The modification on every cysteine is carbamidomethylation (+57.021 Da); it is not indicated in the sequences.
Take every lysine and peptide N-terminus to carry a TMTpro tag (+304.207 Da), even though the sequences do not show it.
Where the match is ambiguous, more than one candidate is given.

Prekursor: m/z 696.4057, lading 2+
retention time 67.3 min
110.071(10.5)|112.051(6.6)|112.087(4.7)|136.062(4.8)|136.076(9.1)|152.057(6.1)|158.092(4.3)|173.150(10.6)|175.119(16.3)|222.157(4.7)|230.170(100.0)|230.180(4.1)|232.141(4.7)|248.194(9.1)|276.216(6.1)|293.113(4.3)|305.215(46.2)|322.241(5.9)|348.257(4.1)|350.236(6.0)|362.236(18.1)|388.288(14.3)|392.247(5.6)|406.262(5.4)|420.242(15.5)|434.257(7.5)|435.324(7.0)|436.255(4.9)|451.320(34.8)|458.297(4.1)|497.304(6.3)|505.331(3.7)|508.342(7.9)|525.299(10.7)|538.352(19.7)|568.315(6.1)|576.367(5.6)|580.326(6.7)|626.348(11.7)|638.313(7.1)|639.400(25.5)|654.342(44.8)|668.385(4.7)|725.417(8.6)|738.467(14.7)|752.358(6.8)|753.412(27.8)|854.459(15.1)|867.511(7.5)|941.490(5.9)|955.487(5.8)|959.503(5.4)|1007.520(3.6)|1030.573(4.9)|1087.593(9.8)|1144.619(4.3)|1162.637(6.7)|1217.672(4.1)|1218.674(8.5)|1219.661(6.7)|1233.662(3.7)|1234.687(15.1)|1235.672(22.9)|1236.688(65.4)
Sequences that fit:
  GYEVTSK | firm
Mods: only the fixed ones
Elemental formula: C50[13C]14H104N10[15N]4O19
Calculated monoisotopic mass: 1390.7953 Da
Mass error: +1.1 ppm
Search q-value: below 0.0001
Organism: Homo sapiens
Measured neutral mass: 1390.797 Da
Order not shown by the fragments: none
Fragment assignments:
immonium Y 136.076
whole tag 305.215
b1 362.236
y5++ 434.257
y1 451.320
a2 497.304
b2 525.299
y2 538.352
a3 626.348
y3 639.400
b3 654.342
a4 725.417
y4 738.467
b4 753.412
b5 854.459
y5 867.511
b6 941.490
y6 1030.573

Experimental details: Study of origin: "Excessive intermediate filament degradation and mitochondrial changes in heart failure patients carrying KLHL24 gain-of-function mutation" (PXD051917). Origin (species): Homo sapiens. Enzyme used for proteolysis: trypsin. Peptides were fragmented with HCD and the spectra were recorded on Orbitrap Exploris 480.